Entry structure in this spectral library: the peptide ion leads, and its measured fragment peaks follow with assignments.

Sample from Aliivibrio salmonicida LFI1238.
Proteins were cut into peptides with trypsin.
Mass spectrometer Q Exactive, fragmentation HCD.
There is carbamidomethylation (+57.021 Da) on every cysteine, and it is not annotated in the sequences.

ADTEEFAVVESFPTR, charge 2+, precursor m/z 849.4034
1357.71,18
1340.69,11
1281.65,16 <y11>
1229.65,34
1152.60,43 <y10>
1116.56,47
1099.54,7
1005.54,64 <y9>
1002.52,16
934.50,62 <y8>
874.46,39
835.43,84 <y7>
827.43,7
817.44,14
816.94,7
764.31,8 <b7>
736.36,46 <y6>
730.41,7
693.27,8 <b6>
675.26,7 <b6-H2O>
631.34,15
607.32,44 <y5>
546.20,9 <b5>
532.27,17
528.19,13 <b5-H2O>
520.29,20 <y4>
469.28,11
403.23,17
399.15,18 <b4-H2O>
388.15,8
373.22,42 <y3>
360.14,19 <int TEE>
356.19,37 <y3-NH3>
342.13,15 <int TEE-H2O>
341.22,49
339.17,8
328.11,9
324.19,7
323.21,9
290.15,10
288.12,19 <b3>
282.18,7
270.11,23 <b3-H2O>
259.09,15 <int EE>
245.13,8 <int FP>
242.15,32
231.10,27 <int TE>
228.13,75
225.12,7
219.11,8 <int FA>
217.08,12 <int DT>
213.09,14 <int TE-H2O>
203.10,10 <int TE-CO>
200.14,100
199.07,12 <int DT-H2O>
197.13,13
187.07,15 <b2>
183.11,15
175.12,54 <y1>
171.11,13 <int AV>
155.12,9
143.12,8 <int AV-CO>
129.10,12
120.08,28 <immonium F>
Confidence: 0.99